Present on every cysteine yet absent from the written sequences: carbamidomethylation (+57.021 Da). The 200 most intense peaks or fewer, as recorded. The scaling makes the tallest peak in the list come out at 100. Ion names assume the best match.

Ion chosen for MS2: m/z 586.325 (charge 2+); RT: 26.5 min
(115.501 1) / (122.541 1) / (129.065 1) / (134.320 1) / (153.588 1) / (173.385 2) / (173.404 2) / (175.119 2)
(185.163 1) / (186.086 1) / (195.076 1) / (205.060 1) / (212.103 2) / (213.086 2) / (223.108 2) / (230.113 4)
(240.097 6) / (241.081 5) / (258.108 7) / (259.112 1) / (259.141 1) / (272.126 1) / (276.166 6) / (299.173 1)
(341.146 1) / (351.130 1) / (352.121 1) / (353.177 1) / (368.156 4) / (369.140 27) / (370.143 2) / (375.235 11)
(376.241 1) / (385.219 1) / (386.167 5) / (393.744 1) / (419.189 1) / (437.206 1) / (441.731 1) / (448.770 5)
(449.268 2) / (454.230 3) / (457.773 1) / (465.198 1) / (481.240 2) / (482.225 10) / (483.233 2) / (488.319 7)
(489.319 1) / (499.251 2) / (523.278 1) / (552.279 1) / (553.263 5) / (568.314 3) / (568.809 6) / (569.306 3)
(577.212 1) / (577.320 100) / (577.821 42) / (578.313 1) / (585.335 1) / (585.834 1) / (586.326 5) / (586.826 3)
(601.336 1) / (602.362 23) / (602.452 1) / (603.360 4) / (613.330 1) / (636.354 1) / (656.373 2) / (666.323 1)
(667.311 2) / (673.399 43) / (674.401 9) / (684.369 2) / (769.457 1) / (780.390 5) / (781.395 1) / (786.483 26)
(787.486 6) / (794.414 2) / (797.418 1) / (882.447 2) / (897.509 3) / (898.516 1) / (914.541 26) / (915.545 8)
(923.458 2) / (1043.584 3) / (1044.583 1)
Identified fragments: 175.119 y(1), 276.166 y(2), 375.235 y(3), 488.319 y(4), 602.362 y(5), 673.399 y(6), 786.483 y(7), 393.744 y(7)++, 914.541 y(8), 457.773 y(8)++, 1043.584 y(9), 258.108 b(2), 386.167 b(3), 499.251 b(4), 797.418 b(7), 259.141 y(2)-NH3, 656.373 y(6)-NH3, 769.457 y(7)-NH3, 897.509 y(8)-NH3, 448.770 y(8)-H2O++, 240.097 b(2)-H2O, 241.081 b(2)-NH3, 368.156 b(3)-H2O, 369.140 b(3)-NH3, 481.240 b(4)-H2O, 482.225 b(4)-NH3, 552.279 b(5)-H2O, 553.263 b(5)-NH3, 666.323 b(6)-H2O, 780.390 b(7)-NH3, 230.113 a(2), 577.320 precursor-H2O++, 586.326 precursor++, 186.086 int AN, 299.173 int LAN, 259.112 b(2) 13C, 370.143 b(3)-NH3 13C, 376.241 y(3) 13C, 449.268 y(8)-H2O++ 13C, 489.319 y(4) 13C, 577.821 precursor-H2O++ 13C, 586.826 precursor++ 13C, 603.360 y(5) 13C, 674.401 y(6) 13C, 781.395 b(7)-NH3 13C, 787.486 y(7) 13C, 898.516 y(8)-NH3 13C, 915.545 y(8) 13C, 1044.583 y(9) 13C
Leading candidate: QEQLANIVTR (prob. 99%)
Mods: none | Formula: C49H86N16O17 | Theoretical neutral mass: 1170.6357 Da | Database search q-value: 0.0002 | Protein: Cell wall synthesis protein Wag31 (divIVA, A0A0D8FTM7) | Position in protein: 146-155 | Protein's organism: Ferrimicrobium acidiphilum | Stretches of unproven order: none

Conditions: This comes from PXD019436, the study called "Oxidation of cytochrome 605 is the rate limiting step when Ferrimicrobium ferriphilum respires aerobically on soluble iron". Source species: Ferrimicrobium acidiphilum DSM 19497. Recorded for this sample: run type: fraction series; strain: DSM 19497; material: cells; fraction: basic reverse phase fraction 07. For digestion, trypsin was used. The spectra come from Orbitrap Fusion, and fragmentation was by HCD.